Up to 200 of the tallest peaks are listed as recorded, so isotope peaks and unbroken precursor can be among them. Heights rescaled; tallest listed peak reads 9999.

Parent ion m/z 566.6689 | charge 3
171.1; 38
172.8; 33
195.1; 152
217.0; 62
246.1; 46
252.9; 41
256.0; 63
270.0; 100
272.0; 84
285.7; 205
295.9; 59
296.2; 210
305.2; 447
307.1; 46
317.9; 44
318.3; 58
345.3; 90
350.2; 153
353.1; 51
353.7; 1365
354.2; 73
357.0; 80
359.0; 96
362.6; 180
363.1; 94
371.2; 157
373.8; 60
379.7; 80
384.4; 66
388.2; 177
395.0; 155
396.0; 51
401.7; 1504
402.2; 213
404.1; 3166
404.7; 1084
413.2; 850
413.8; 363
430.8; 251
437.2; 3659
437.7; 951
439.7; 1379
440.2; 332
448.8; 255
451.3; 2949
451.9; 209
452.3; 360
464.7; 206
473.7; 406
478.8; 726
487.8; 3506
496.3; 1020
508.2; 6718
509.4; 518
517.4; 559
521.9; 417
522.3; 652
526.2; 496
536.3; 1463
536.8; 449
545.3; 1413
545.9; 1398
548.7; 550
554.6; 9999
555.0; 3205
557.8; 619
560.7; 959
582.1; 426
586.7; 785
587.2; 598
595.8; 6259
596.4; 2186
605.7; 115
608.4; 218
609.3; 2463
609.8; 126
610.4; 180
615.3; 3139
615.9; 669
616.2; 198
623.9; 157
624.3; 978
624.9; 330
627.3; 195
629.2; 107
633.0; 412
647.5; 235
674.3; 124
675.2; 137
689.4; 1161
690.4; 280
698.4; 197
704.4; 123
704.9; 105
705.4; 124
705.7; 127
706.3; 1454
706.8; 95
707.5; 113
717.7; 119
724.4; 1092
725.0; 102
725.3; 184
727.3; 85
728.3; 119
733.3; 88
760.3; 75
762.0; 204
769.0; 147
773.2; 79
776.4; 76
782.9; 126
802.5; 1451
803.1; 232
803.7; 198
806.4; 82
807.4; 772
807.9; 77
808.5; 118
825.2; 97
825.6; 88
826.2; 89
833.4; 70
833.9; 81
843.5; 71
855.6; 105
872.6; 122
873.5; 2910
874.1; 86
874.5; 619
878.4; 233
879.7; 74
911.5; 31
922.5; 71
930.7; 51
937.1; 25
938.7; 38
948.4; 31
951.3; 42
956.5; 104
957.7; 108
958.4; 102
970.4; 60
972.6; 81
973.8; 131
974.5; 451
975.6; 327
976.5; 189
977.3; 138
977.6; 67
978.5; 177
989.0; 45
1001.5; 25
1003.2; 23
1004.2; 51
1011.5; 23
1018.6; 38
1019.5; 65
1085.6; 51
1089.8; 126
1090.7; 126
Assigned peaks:
m/z 305.2: y3++
m/z 401.7: b5++
m/z 404.7: y5-NH3++ or y5-H2O++
m/z 413.2: y5++
m/z 437.2: b6++
m/z 439.7: y6-H2O++
m/z 448.8: y6++
m/z 451.3: y1+
m/z 478.8: b7-H2O++
m/z 487.8: b7++
m/z 496.3: y7-H2O++
m/z 508.2: y2+
m/z 509.4: y2+ iso1
m/z 517.4: b2+
m/z 536.3: b8-H2O++
m/z 545.3: b8++
m/z 560.7: p-H2O+++
m/z 586.7: b9-H2O++
m/z 595.8: b9++
m/z 609.3: y3+
m/z 615.3: b10-H2O++
m/z 624.3: b10++
m/z 689.4: b4+
m/z 690.4: b4+ iso1
m/z 706.3: y4-H2O+
m/z 724.4: y4+
m/z 802.5: b5+
m/z 807.4: y5-H2O+
m/z 873.5: b6+
m/z 878.4: y6-H2O+
m/z 974.5: b7+
m/z 975.6: b7+ iso1
Top candidate: [+304.2071]-LVGDLATDTGK[+304.2071]
Certainty: 0.99
Explained intensity: 56% | Backbone bonds with an ion: 8 of 10 | Neutral mass: 1696.985 Da | Peptide ends: one end was not made by the enzyme | Stretches of unproven order: L1-V2, G3-D4

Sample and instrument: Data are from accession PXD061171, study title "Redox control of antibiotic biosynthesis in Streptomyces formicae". The sample analysed here came from Streptomyces formicae. Experimental condition: material: whole-cell biomass; medium: SFM agar; time: 5 days growth. Digest: trypsin. Data were collected with CID fragmentation on Orbitrap Eclipse. Fragments were measured at unit resolution, so match them within 0.5 m/z.